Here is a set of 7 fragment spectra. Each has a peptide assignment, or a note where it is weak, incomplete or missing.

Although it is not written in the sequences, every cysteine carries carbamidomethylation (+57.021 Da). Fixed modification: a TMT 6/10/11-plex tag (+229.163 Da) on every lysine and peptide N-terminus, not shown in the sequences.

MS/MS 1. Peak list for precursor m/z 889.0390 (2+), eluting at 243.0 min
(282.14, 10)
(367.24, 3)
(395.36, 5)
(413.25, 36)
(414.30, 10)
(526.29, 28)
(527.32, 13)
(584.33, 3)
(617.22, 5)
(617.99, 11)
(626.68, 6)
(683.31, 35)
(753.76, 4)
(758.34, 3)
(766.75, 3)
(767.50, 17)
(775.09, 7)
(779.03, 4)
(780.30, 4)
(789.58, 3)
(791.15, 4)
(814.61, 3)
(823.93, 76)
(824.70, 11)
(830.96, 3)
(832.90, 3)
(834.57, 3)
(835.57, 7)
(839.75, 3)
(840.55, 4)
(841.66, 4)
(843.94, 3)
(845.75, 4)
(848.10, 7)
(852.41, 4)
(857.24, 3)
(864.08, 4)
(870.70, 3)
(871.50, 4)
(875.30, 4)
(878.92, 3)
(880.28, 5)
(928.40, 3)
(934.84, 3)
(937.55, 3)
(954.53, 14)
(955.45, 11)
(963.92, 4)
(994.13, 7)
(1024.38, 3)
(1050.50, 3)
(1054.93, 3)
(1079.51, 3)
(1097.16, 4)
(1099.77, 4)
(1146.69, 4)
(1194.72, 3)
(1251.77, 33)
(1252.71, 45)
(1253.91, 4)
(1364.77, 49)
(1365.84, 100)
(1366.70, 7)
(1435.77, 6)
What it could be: {"QIIQQNPSLLPALL": "about even"}
Peak assignments:
m/z 1364.77: b10
m/z 413.25: y4
m/z 1251.77: b9
m/z 526.29: y5
m/z 954.53: b6
m/z 414.30: y4 13C
m/z 840.55: b5
m/z 584.33: b3

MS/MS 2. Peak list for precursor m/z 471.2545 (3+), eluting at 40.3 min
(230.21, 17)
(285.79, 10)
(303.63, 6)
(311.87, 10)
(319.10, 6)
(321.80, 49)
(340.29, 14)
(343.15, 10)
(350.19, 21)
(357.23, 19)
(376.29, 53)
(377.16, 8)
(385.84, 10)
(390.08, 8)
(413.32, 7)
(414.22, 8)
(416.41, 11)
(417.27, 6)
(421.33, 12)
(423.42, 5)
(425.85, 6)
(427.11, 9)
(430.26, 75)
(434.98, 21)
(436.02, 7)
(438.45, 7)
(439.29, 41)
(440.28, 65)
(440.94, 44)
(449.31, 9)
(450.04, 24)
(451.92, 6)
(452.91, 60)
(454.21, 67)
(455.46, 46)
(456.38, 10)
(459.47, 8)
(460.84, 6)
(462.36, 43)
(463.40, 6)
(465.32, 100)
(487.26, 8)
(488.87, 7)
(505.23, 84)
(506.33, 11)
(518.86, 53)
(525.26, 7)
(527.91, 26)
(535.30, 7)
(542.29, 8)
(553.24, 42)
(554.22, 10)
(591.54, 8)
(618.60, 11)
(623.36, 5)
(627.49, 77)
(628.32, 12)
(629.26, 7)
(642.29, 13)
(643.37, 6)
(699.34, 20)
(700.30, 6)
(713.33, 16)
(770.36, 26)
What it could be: {"VSHCGHEK": "almost certain"}
Formula: C54[13C]8H100N16[15N]2O17S
Termini: one end was not made by the enzyme
Peak assignments:
m/z 465.32: precursor-18^3
m/z 505.23: y2
m/z 430.26: y5^2
m/z 454.21: b6^2
m/z 518.86: b7^2
m/z 376.29: y1
m/z 321.80: y3^2
m/z 553.24: b3
m/z 770.36: b5
m/z 350.19: y4^2
m/z 699.34: y4
m/z 357.23: b4^2
m/z 713.33: b4
m/z 642.29: y3
m/z 421.33: y5-18^2
m/z 506.33: y2 13C
m/z 385.84: b5^2
m/z 554.22: b3 13C
m/z 377.16: y1 13C
m/z 542.29: y7^2
m/z 487.26: y2-18
m/z 525.26: a3
m/z 535.30: b3-18
m/z 700.30: y4 13C
m/z 643.37: y3 13C

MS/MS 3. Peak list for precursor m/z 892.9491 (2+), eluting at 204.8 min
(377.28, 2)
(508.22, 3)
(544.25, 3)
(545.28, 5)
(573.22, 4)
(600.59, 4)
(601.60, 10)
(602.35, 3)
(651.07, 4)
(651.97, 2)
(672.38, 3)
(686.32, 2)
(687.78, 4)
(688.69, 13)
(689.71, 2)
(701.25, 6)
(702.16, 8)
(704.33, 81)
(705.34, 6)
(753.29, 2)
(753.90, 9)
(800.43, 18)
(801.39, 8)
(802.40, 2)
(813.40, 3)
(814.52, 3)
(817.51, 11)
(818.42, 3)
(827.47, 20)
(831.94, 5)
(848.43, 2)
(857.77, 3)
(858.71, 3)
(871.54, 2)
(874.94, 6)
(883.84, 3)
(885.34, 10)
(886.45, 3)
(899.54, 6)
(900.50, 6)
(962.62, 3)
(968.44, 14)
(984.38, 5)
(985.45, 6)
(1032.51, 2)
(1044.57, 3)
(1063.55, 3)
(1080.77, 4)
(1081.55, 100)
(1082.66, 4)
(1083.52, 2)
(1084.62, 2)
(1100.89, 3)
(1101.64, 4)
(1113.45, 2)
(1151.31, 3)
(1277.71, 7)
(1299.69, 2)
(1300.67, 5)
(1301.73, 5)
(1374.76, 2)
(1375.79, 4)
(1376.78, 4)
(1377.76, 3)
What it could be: {"SSM(+15.99)TTGSALPVDGGFL": "highly likely"}
Formula: C74[13C]4H126N17[15N]O27S
Termini: one end was not made by the enzyme
Peak assignments:
m/z 1081.55: b9
m/z 704.33: y7
m/z 968.44: b8
m/z 817.51: y8
m/z 1277.71: b11
m/z 705.34: y7 13C
m/z 1082.66: b9 13C
m/z 818.42: y8 13C
m/z 508.22: y5
m/z 1063.55: b9-18
m/z 686.32: y7-18
m/z 1374.76: b12-18
m/z 753.29: b5
m/z 1032.51: y11

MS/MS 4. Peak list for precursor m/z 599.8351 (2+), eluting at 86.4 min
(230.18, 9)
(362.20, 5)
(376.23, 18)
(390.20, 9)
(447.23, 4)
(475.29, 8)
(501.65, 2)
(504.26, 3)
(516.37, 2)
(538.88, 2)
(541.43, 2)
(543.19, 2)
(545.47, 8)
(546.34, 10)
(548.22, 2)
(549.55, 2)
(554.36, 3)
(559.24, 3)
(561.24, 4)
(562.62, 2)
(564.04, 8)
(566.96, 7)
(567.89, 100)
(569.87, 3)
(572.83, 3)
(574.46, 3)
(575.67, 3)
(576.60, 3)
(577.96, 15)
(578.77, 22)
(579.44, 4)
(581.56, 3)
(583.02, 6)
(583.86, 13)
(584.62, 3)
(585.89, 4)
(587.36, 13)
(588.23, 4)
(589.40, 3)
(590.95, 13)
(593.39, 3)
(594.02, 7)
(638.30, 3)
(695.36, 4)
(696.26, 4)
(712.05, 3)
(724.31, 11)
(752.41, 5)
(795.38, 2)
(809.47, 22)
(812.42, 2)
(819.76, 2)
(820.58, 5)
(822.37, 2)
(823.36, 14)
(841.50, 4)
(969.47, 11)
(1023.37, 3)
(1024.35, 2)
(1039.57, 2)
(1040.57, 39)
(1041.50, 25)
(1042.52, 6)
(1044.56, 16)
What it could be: {"CGGGYVK": "almost certain"}
Formula: C47[13C]8H89N11[15N]2O14S
Termini: one end was not made by the enzyme
Peak assignments:
m/z 809.47: y6
m/z 376.23: y1
m/z 823.36: b6
m/z 590.95: precursor-18^2
m/z 724.31: b5
m/z 390.20: b1
m/z 475.29: y2
m/z 752.41: y5
m/z 362.20: a1
m/z 696.26: a5
m/z 561.24: b4
m/z 695.36: y4
m/z 447.23: b2
m/z 638.30: y3
m/z 504.26: b3
m/z 543.19: b4-18

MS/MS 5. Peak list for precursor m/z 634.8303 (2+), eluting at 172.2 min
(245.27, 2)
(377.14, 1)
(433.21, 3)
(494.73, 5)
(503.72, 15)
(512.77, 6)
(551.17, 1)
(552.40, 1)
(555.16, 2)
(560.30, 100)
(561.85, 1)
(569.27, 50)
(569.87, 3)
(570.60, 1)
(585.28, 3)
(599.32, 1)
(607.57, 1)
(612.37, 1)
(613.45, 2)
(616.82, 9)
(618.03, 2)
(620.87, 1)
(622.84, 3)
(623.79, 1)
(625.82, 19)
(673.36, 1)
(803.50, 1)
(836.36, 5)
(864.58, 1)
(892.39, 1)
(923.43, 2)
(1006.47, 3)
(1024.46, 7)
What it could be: {"EQDAYSTLL": "highly likely"}
Formula: C53[13C]4H90N11[15N]O20
Termini: one end was not made by the enzyme
Peak assignments:
m/z 625.82: precursor-18^2
m/z 1024.46: b7
m/z 836.36: b5
m/z 585.28: b3-17
m/z 1006.47: b7-18
m/z 433.21: y4
m/z 923.43: b6
m/z 673.36: b4

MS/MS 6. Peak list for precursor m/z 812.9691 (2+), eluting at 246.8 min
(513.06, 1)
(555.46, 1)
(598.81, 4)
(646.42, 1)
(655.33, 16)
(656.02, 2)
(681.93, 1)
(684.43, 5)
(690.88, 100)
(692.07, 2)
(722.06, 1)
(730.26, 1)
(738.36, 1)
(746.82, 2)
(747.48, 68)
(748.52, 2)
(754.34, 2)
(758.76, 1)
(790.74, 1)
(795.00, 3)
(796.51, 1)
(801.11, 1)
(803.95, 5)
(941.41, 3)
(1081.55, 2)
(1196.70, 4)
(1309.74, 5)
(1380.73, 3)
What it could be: {"LVLEPNDADIALL": "highly likely"}
Formula: C71[13C]4H126N15[15N]O23
Termini: one end was not made by the enzyme
Peak assignments:
m/z 655.33: b10^2
m/z 803.95: precursor-18^2
m/z 684.43: b4
m/z 1309.74: b10
m/z 1196.70: b9
m/z 941.41: y9
m/z 1380.73: b11
m/z 1081.55: b8

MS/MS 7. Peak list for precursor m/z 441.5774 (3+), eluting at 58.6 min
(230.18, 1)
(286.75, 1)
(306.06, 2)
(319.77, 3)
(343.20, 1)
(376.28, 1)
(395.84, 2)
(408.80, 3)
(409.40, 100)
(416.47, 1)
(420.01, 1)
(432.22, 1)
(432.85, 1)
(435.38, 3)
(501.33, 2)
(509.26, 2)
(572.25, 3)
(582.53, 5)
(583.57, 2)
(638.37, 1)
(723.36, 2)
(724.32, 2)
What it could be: {"TVAHIHEMR": "highly likely"}
Formula: C54[13C]4H96N17[15N]O15S
Termini: one end was not made by the enzyme
Peak assignments:
m/z 572.25: y4
m/z 319.77: b4^2
m/z 638.37: b4

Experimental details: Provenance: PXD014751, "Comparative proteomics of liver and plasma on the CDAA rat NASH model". The origin of the sample is Rattus norvegicus. Digestion was done with trypsin. Precursors were fragmented using CID; instrument: Orbitrap Fusion Lumos. Fragment masses are of low resolution, good to about 0.5 m/z.